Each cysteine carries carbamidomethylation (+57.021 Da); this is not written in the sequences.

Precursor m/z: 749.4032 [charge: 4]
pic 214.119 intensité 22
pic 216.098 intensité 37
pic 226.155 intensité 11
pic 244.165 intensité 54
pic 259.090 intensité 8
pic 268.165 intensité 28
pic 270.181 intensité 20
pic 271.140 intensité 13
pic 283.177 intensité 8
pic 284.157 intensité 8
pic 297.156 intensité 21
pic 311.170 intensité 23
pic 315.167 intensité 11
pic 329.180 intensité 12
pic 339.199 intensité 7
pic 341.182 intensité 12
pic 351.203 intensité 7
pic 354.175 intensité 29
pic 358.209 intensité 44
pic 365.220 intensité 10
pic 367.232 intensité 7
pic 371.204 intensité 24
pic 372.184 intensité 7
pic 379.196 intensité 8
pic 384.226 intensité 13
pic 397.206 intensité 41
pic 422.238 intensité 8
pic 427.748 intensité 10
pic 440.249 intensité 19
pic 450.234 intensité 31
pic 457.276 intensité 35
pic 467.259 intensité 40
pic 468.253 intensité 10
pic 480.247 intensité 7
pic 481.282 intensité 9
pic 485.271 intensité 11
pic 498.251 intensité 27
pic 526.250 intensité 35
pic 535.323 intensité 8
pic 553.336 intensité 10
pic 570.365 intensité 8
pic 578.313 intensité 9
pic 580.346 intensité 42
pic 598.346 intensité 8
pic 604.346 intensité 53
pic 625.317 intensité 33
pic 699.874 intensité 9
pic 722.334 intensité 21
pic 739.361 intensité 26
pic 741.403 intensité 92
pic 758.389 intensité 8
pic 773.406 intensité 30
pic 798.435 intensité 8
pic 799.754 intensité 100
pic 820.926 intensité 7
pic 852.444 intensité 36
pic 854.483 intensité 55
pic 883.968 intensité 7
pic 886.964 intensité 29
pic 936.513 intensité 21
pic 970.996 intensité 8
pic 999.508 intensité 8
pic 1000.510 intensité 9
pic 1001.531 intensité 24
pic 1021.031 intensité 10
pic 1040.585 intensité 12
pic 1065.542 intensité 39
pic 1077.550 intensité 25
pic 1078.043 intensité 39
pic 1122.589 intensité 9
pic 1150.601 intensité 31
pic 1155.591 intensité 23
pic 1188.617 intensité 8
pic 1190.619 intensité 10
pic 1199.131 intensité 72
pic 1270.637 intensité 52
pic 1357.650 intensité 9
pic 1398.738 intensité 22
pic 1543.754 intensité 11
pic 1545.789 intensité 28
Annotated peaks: 244.165 y2 +PK | 358.209 y3 +N | 457.276 y4 +V | 604.346 y5 +F | 741.403 y6 +H | 371.204 y6(2+) | 854.483 y7 +I | 427.748 y7(2+) | 1040.585 y9 +SV | 578.313 y10(2+) +D | 1270.637 y11 +D | 1398.738 y12 +K | 699.874 y12(2+) | 1545.789 y13 +F | 773.406 y13(2+) | 886.964 y15(2+) +NI | 936.513 y16(2+) +V | 1065.542 y18(2+) +EE | 1150.601 y20(2+) +GI | 1199.131 y21(2+) +P | 799.754 y21(3+) | 270.181 b3 +LGV | 384.226 b4 +N | 485.271 b5 +T | 598.346 b6 +I | 226.155 y2-H2O | 341.182 y3-NH3 | 440.249 y4-NH3 | 1190.619 y21-NH3(2+) | 467.259 b5-H2O | 468.253 b5-NH3 | 580.346 b6-H2O | 570.365 a6 | 214.119 int VN | 216.098 int NT | 259.090 int EE | 268.165 int IPG | 271.140 int GVN | 297.156 int VNT-H2O | 311.170 int VNP | 315.167 int VNT | 329.180 int NTI | 397.206 int PGIE | 526.250 int PGIEE | 625.317 int PGIEEV
Peptide call: LGVNTIPGIEEVNIFKDDSVIHFVNPK (very high, 99%)
Molecular formula: C137H216N34O41 | Monoisotopic mass: 2993.5862 Da | Precursor error: -0.8 ppm | Bond coverage: 19 of 26 | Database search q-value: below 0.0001 | Species: Chlamydomonas reinhardtii | Precursor neutral mass: 2993.584 Da | Order taken from the database: L1-V3, G8-I9, N13-I14, S19-V20, P26-K27

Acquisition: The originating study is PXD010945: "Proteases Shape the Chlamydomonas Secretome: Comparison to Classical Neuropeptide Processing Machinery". Taxonomy: Chlamydomonas reinhardtii. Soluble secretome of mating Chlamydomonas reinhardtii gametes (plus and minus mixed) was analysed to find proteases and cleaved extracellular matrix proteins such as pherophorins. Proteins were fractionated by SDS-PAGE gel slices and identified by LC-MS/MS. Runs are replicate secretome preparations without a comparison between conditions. Experimental condition: material: soluble secretome of mating gametes; extract: SDS-PAGE gel slice, tryptic digest. Digestion was done with trypsin. Instrument = Orbitrap Fusion.